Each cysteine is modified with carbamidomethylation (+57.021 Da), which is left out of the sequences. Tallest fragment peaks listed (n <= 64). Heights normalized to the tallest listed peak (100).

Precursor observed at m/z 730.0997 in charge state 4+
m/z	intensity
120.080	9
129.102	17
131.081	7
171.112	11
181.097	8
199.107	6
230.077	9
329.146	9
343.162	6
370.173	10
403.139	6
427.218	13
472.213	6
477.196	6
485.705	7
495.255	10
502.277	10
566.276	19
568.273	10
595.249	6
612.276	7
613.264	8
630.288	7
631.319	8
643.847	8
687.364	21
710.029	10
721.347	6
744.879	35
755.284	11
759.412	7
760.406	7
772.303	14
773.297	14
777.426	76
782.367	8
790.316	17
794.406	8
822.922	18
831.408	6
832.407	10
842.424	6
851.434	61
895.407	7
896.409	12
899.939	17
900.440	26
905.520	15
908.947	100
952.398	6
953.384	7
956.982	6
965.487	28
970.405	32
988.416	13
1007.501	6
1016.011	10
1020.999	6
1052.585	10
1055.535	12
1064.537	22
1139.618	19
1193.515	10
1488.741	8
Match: GTGTANQCPTIDGGVDSFSFKPGKYNAK
How sure: high, 99%
Mods: only the fixed ones
Formula: C126H193N35O43S
Calculated monoisotopic mass: 2916.3712 Da
Precursor mass error: -0.5 ppm
Peak annotations: y4+ at 495.26, y7+ at 777.43, y8+ at 905.52, y9+ at 1052.59, y10+ at 1139.62, y11++ at 643.85, y12++ at 687.36, y13+ at 1488.74, y13++ at 744.88, y14++ at 794.41, y15++ at 822.92, y16++ at 851.43, y17++ at 908.95, y18++ at 965.49, y19++ at 1016.01, y20++ at 1064.54, y20+++ at 710.03, b7+ at 630.29, b8+ at 790.32, b10+ at 988.42, y1-H2O+ at 129.10, y7-NH3+ at 760.41, y16-H2O++ at 842.42, y17-H2O++ at 899.94, y17-NH3++ at 900.44, y18-NH3++ at 956.98, y19-NH3++ at 1007.50, y20-H2O++ at 1055.54, b5-H2O+ at 370.17, b7-H2O+ at 612.28, b8-H2O+ at 772.30, b10-H2O+ at 970.41, a2+ at 131.08, internal-PT-CO at 171.11, internal-PT-H2O at 181.10, internal-PT at 199.11, internal-DGG at 230.08, internal-DGGV at 329.15, internal-IDGG at 343.16, internal-NQC at 403.14, internal-PTID at 427.22, internal-PGKYNA at 631.32, imm(F) at 120.08

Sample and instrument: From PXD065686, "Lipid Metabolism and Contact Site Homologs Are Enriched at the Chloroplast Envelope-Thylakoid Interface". The sample originates from Lathyrus oleraceus. Sample details: material: chloroplast membrane fraction; extract: sucrose gradient membrane fraction, in-gel tryptic digest. The digestion used trypsin. The peptides were measured on Orbitrap Eclipse.